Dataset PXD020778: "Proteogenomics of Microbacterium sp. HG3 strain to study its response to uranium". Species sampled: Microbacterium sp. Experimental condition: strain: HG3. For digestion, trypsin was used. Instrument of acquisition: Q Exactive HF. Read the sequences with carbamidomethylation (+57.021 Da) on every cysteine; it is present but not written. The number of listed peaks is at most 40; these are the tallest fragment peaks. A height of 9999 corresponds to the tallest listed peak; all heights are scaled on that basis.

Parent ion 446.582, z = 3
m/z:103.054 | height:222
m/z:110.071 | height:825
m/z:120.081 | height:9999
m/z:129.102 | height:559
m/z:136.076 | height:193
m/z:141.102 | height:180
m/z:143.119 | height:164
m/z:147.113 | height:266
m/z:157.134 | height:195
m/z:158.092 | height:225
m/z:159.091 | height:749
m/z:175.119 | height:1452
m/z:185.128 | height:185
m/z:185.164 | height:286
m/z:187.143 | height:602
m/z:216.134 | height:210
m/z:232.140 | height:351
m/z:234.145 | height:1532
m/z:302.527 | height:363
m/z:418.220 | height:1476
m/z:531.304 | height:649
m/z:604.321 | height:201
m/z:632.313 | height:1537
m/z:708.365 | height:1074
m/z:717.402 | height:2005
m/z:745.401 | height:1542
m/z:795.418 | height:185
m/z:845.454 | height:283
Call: LLEHSGAVLWGR
P(correct): 99%
Formula: C61H96N18O16
Intensity explained: 26%
Neutral mass: 1336.724 Da
Stretches of unproven order: L1-H4, S5-A7
Annotation: 110.071 -> immonium H, 158.092 -> y1-17, 159.091 -> immonium W, 175.119 -> y1, 232.140 -> y2, 418.220 -> y3, 531.304 -> y4, 708.365 -> b7, 845.454 -> y8